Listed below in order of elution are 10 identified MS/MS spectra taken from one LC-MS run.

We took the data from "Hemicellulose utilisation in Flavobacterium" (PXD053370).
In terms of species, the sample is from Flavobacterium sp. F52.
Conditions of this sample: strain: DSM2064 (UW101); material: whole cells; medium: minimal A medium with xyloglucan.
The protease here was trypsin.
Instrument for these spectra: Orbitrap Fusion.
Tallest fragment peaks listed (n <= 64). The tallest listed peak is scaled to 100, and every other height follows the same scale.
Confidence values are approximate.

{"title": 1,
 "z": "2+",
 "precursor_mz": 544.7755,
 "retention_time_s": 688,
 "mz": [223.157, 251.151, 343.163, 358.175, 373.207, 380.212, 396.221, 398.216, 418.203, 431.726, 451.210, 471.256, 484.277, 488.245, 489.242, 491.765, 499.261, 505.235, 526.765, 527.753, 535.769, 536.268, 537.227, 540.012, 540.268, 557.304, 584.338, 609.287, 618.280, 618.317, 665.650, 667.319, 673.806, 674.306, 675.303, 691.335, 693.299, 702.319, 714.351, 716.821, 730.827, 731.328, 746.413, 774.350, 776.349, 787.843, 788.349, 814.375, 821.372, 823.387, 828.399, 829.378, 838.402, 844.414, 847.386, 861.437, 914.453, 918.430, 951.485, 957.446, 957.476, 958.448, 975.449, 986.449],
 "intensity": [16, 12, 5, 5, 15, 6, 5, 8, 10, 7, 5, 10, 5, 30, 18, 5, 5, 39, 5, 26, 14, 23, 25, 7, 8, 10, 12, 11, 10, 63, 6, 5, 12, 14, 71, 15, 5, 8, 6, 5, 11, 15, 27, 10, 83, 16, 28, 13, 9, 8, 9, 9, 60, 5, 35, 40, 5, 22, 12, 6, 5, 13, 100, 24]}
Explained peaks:
y7: 691.335
y8: 838.402
y9: 951.485
b2: 251.151
b3: 398.216
b4: 499.261
b7: 714.351
b8: 828.399
y3-NH3: 358.175
y7-NH3: 674.306
y8-NH3: 821.372
b3-H2O: 380.212
a2: 223.157
precursor-H2O^2+: 535.769
precursor-NH3^2+: 536.268
Proposed peptide: HIFTGSANNK
Assignment confidence: confident
Modified residues: none; Observed mass: 1087.536 Da
Likely co-fragmented peptide: INDKLSQDR (2+), giving y3 418.203, b4 471.256, y4 505.235, b5 584.338, y5 618.317, y6 746.413, y7 861.437, b8 914.453

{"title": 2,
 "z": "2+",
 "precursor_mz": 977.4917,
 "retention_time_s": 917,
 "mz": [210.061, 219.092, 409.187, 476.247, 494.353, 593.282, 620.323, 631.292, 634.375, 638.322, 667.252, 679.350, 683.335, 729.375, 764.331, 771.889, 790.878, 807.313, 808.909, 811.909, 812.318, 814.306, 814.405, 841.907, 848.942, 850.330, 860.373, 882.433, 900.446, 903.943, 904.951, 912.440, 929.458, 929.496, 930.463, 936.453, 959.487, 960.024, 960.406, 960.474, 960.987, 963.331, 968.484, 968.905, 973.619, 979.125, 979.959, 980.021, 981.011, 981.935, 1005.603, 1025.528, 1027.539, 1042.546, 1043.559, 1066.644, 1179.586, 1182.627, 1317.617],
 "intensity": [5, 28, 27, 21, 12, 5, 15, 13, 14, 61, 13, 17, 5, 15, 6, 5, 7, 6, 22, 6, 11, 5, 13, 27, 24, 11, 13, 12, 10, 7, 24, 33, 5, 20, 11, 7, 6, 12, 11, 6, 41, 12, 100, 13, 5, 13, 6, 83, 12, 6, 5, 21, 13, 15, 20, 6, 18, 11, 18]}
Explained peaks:
y5: 476.247
y9: 929.458
y10: 1042.546
y15^2+: 814.405
b7: 638.322
b9: 912.440
b10: 1025.528
b13^2+: 683.335
b16^2+: 811.909
b7-H2O: 620.323
precursor-H2O^2+: 968.484
Proposed peptide: VGLGSHSHHLPNELSGGQK
Assignment confidence: fairly confident
Modified residues: none; Observed mass: 1952.969 Da

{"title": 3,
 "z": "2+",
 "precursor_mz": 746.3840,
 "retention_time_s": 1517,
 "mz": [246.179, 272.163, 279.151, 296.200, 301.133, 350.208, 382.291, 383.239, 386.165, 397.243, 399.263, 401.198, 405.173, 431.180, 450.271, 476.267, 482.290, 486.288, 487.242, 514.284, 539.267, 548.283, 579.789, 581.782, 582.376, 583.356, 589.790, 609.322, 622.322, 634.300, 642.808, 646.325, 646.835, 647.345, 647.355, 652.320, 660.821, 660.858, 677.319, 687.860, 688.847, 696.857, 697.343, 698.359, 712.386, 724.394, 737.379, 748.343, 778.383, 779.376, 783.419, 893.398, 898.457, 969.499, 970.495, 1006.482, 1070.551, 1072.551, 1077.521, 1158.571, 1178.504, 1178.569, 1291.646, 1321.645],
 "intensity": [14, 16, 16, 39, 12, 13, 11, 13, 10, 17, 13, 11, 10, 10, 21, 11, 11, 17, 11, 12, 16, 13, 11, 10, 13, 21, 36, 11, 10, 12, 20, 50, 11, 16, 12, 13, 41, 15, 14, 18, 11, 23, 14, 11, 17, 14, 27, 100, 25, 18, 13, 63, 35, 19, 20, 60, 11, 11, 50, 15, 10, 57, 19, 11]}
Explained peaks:
y4: 548.283
y5: 677.319
y6: 778.383
y7: 893.398
y8: 1006.482
y9: 1077.521
y9^2+: 539.267
y10: 1178.569
y10^2+: 589.790
y11: 1291.646
y11^2+: 646.325
y12^2+: 696.857
b5: 486.288
y12-H2O^2+: 687.860
b3-H2O: 296.200
b4-H2O: 397.243
precursor-H2O^2+: 737.379
internal ITAL: 399.263
Proposed peptide: VTITALDTEHYTK
Assignment confidence: confident
Modified residues: none; Observed mass: 1490.753 Da

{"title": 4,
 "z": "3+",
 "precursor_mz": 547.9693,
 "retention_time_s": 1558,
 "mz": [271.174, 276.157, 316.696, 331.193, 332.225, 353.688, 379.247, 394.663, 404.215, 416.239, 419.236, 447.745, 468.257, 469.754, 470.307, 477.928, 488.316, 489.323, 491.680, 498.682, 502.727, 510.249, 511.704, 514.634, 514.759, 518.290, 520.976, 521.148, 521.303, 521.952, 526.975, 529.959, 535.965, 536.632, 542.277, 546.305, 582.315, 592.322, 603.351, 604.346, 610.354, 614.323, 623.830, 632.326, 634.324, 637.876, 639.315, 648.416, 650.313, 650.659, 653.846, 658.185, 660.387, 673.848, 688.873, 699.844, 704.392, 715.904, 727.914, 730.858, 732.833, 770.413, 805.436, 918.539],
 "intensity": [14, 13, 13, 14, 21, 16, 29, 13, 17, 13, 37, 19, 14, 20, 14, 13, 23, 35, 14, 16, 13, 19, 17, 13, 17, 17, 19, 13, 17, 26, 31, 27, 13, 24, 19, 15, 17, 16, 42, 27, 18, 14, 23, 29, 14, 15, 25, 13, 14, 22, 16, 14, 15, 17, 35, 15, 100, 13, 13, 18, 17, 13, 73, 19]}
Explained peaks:
y4: 488.316
y5: 603.351
y6: 704.392
y7: 805.436
y8: 918.539
y11^2+: 632.326
y12^2+: 688.873
b3: 379.247
b7^2+: 419.236
b8^2+: 469.754
y2-NH3: 271.174
y4-H2O: 470.307
y11-NH3^2+: 623.830
b6-H2O^2+: 353.688
Proposed peptide: KHLPTM(ox)LTTDLSLR
Assignment confidence: confident
Modified residues: oxidation on M6; Source protein: Catalase-peroxidase (katG, A0ABY0LPS5); Observed mass: 1640.886 Da

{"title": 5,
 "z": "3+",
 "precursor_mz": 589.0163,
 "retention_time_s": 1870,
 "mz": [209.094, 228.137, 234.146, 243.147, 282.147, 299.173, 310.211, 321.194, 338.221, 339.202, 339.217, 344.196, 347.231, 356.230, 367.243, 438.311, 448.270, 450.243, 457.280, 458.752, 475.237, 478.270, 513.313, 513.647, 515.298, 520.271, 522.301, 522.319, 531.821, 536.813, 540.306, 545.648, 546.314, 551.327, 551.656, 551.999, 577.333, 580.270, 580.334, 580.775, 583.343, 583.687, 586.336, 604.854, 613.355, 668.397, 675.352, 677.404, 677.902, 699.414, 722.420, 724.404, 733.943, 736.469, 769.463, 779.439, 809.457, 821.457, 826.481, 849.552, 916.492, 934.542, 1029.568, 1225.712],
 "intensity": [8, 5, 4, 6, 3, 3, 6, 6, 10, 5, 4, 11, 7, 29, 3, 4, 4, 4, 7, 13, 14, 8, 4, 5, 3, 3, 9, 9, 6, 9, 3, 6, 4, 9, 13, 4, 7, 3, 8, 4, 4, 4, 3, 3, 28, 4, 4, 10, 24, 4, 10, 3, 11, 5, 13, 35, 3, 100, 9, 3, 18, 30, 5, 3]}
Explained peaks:
y4: 522.301
y6: 722.420
y7: 779.439
y8: 916.492
y8^2+: 458.752
y9: 1029.568
y9^2+: 515.298
y11: 1225.712
y11^2+: 613.355
y12^2+: 677.404
y13^2+: 733.943
y14^2+: 769.463
y15^2+: 826.481
y15^3+: 551.327
b2: 228.137
b3: 299.173
b7: 736.469
b8: 849.552
b10^2+: 522.319
y8-NH3^2+: 450.243
y12-H2O^2+: 668.397
b3-NH3: 282.147
b10-H2O^2+: 513.313
precursor-NH3^3+: 583.343
internal PVI: 310.211
Proposed peptide: INALKPVIHGTVSFIR
Assignment confidence: confident
Modified residues: none; Observed mass: 1764.027 Da

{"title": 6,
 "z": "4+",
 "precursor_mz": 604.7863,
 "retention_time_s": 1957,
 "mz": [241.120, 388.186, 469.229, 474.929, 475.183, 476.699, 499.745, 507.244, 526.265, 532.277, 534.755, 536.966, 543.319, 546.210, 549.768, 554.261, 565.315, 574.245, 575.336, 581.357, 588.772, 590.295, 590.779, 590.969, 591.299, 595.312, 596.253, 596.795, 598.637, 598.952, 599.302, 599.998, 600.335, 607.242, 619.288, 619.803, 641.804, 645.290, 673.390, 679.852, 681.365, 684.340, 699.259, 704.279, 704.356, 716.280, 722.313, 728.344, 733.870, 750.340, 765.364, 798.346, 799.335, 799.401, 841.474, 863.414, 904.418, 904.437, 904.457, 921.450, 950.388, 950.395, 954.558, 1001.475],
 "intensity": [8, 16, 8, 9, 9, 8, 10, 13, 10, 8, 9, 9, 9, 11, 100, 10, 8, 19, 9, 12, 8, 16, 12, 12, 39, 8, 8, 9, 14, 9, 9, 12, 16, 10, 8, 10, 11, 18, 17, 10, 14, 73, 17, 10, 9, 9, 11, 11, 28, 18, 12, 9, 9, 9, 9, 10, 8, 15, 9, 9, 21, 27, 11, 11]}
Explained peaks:
y7: 921.450
y8^2+: 534.755
y9^2+: 591.299
y10^2+: 684.340
y11^2+: 733.870
b8: 950.388
y7-NH3: 904.418
b6-NH3: 704.279
Proposed peptide: AYKDENNDVWLFRPDENYK
Assignment confidence: fairly confident
Modified residues: none; Observed mass: 2415.116 Da

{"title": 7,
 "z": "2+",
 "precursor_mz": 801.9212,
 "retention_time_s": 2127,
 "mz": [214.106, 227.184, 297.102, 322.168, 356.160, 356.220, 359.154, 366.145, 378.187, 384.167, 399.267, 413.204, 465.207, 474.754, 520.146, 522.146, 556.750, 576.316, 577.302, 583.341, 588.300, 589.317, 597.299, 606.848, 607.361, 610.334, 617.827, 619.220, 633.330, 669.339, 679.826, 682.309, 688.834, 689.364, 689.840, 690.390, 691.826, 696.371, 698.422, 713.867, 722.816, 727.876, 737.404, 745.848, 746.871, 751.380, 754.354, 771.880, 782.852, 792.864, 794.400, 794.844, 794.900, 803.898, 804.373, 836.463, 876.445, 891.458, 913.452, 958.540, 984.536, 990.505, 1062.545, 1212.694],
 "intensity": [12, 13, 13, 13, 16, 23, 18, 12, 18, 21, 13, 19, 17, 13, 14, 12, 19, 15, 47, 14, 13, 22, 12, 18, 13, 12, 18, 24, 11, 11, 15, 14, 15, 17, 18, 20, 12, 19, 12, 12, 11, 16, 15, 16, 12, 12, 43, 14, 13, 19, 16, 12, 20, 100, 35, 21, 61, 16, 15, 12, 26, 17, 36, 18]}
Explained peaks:
y5: 577.302
y6: 690.390
y8: 876.445
y10: 1062.545
y13^2+: 688.834
b3: 356.220
b9: 913.452
y4-NH3: 413.204
y13-H2O^2+: 679.826
Proposed peptide: LIEQGSVGEIFADPK
Assignment confidence: fairly confident
Modified residues: none; Observed mass: 1601.828 Da

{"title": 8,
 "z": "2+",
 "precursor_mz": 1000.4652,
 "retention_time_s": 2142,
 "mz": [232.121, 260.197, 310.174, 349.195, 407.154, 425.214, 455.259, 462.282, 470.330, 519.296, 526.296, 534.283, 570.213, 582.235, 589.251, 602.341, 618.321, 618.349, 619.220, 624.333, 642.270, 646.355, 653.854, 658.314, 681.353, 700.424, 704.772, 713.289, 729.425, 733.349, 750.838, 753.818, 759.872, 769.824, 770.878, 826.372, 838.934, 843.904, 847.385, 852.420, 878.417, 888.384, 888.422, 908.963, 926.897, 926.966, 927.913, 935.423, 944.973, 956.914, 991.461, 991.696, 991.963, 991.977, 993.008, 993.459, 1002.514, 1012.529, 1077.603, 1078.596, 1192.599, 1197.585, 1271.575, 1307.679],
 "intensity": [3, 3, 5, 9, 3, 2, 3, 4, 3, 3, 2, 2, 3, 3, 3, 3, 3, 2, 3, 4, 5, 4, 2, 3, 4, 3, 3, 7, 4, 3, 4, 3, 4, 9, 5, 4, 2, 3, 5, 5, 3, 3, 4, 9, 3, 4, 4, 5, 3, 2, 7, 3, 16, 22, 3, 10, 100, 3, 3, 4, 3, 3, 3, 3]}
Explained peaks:
y3: 349.195
y4: 462.282
b5: 618.321
b6: 733.349
b8: 935.423
b12^2+: 713.289
b13^2+: 769.824
b14^2+: 826.372
y16-NH3^2+: 927.913
b10-NH3^2+: 582.235
b12-NH3^2+: 704.772
precursor-H2O^2+: 991.461
precursor-NH3^2+: 991.963
Proposed peptide: KVENFDSDMNMNIIMAK
Assignment confidence: fairly confident
Modified residues: none; Observed mass: 1998.916 Da

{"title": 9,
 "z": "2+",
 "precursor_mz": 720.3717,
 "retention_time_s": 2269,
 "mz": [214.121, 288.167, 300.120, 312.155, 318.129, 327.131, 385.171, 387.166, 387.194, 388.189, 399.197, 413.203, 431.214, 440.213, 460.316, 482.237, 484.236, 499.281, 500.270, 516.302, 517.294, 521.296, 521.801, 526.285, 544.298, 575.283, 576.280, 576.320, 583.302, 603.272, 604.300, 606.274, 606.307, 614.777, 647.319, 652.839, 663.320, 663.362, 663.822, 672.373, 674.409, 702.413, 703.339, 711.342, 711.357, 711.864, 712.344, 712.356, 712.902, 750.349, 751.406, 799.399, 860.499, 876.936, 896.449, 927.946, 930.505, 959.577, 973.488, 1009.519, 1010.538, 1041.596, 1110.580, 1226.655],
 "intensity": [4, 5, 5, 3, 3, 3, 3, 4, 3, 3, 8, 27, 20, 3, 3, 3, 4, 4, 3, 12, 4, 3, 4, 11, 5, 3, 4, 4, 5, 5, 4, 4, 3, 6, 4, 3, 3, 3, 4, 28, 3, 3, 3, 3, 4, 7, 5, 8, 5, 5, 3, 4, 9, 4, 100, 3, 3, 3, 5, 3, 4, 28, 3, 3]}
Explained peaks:
y6: 799.399
y7: 896.449
y9: 1110.580
y11^2+: 663.822
b4: 431.214
b5: 544.298
y3-NH3: 440.213
y10-H2O^2+: 604.300
b3-H2O: 312.155
b4-H2O: 413.203
b5-H2O: 526.285
a5: 516.302
precursor-NH3^2+: 711.864
internal TDT-H2O: 300.120
internal TDT: 318.129
internal PDN: 327.131
internal PDNLY: 603.272
internal PDNLYF: 750.349
Proposed peptide: LTDTIPDNLYFK
Assignment confidence: fairly confident
Modified residues: none; Observed mass: 1438.729 Da

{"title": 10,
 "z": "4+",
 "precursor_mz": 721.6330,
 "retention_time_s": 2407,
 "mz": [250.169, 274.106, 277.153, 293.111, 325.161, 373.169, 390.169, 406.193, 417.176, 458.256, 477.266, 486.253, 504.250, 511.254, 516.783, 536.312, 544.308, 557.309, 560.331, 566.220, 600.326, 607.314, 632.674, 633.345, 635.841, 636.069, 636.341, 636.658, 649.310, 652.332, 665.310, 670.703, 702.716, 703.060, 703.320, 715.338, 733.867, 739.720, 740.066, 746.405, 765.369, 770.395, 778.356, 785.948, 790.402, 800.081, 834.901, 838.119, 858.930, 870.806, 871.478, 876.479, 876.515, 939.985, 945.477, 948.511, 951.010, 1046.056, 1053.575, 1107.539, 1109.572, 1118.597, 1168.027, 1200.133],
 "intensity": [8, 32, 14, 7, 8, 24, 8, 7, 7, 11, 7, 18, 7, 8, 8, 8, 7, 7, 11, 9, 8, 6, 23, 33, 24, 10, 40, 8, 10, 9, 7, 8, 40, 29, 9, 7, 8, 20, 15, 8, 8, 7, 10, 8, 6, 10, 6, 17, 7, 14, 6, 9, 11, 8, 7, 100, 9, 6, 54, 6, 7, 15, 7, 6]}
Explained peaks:
y8: 876.515
y15^3+: 557.309
y16^3+: 600.326
y17^2+: 948.511
y17^3+: 632.674
y19^2+: 1053.575
y19^3+: 702.716
y21^3+: 800.081
y23^3+: 870.806
b3: 274.106
b4: 373.169
b5: 486.253
b6: 649.310
b7: 778.356
y17-NH3^2+: 939.985
y20-NH3^2+: 1109.572
a5: 458.256
internal IY: 277.153
internal YE: 293.111
internal IYE: 406.193
internal PESHD: 566.220
Proposed peptide: SGEVIYEPIPESHDVLNKDIAFAVIK
Assignment confidence: fairly confident
Modified residues: none; Observed mass: 2882.503 Da